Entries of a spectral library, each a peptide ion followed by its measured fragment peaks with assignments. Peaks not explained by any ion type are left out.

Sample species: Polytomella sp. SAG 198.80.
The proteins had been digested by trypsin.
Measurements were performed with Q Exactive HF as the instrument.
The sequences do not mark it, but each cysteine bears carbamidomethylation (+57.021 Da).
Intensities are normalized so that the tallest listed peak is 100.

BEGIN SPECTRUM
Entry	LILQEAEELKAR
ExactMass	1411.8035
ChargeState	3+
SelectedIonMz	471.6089
mz, Abundance (%), Annotation
175.119, 8, y1+
199.181, 18, a2+
227.176, 6, b2+
242.150, 6, internal LQ
374.251, 6, y3+
464.248, 4, y8-H2O++
487.334, 13, y4+
528.274, 44, y9-H2O++
537.285, 3, y9++
616.379, 21, y5+
745.422, 29, y6+
799.438, 4, y7-NH3+
816.458, 49, y7+
927.483, 19, y8-H2O+
945.499, 100, y8+
1056.531, 12, y9-NH3+
1073.552, 14, y9+
END SPECTRUM
Conf.: 99%

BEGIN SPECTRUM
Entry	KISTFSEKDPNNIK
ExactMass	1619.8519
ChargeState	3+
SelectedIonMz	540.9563
mz, Abundance (%), Annotation
120.081, 5, imm(F)
129.102, 25, y1-H2O+
130.087, 5, y1-NH3+
147.113, 7, y1+
260.196, 2, y2+
326.146, 13, internal PNN
373.172, 3, internal EKD
374.238, 4, y3+
414.731, 3, y7++
439.231, 10, internal PNNI
441.173, 4, internal DPNN
455.222, 3, internal KDPN
460.205, 6, internal SEKD
488.283, 6, y4+
518.764, 2, b9++
522.775, 3, y9++
568.313, 11, y5-NH3+
585.336, 100, y5+
596.301, 7, y10++
638.312, 6, y11-NH3++
681.339, 10, b12++
690.341, 30, y12++
700.361, 36, y6+
811.418, 11, y7-NH3+
828.454, 27, y7+
1044.536, 36, y9+
END SPECTRUM
Conf.: 99%

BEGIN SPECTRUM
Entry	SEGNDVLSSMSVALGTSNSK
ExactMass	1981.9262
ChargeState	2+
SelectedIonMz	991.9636
mz, Abundance (%), Annotation
217.080, 3, b2+
287.097, 4, internal GND
348.186, 3, y3+
435.217, 7, y4+
485.156, 9, b5-H2O+
486.139, 4, b5-NH3+
503.170, 11, b5+
536.263, 8, y5+
575.272, 6, y6-H2O+
584.222, 9, b6-H2O+
585.207, 4, b6-NH3+
593.284, 41, y6+
602.234, 5, b6+
689.337, 2, y7-NH3+
697.311, 4, b7-H2O+
706.367, 33, y7+
715.323, 4, b7+
777.404, 46, y8+
876.474, 12, y9+
963.504, 31, y10+
1094.542, 27, y11+
1181.577, 45, y12+
1268.605, 100, y13+
1381.688, 92, y14+
1480.746, 12, y15+
END SPECTRUM
Conf.: 99%

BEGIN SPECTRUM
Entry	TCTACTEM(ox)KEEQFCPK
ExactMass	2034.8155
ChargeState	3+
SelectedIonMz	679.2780
mz, Abundance (%), Annotation
129.102, 15, y1-H2O+
133.043, 7, imm(C(cam))
147.113, 7, y1+
234.091, 7, a2+
244.165, 28, y2+
262.085, 16, b2+
391.127, 4, internal CTE
404.197, 22, y3+
551.256, 19, y4+
574.769, 6, y9-CH4SO++
606.769, 6, y9++
662.291, 31, y5-NH3+
801.832, 36, y12++
808.354, 48, y6+
855.874, 77, y14-CH4SO++
887.873, 37, y14++
937.399, 100, y7+
1065.493, 31, y8+
END SPECTRUM
Conf.: 99%

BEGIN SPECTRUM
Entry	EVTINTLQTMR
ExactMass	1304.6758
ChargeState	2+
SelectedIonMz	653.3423
mz, Abundance (%), Annotation
175.118, 7, y1+
187.144, 5, internal TI-CO
201.123, 8, a2+
215.138, 3, internal TI
229.118, 3, b2+
312.154, 6, b3-H2O+
518.237, 3, y4-NH3+
535.262, 9, y4+
648.347, 13, y5+
732.372, 3, y6-NH3+
749.398, 28, y6+
846.413, 21, y7-NH3+
863.438, 100, y7+
958.515, 8, y8-H2O+
976.522, 33, y8+
1077.572, 66, y9+
END SPECTRUM
Conf.: 99%